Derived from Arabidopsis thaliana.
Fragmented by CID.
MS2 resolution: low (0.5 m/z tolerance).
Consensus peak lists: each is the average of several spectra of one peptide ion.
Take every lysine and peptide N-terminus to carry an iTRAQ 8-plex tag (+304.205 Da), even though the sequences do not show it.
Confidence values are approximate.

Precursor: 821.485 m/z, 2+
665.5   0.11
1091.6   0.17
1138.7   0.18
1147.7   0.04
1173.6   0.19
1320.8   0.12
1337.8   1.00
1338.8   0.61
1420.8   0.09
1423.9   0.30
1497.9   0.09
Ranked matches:
- TVTNEQLTK (prob. 60%)
Assigned peaks: 665.5 [y3], 1173.6 [b8-H2O]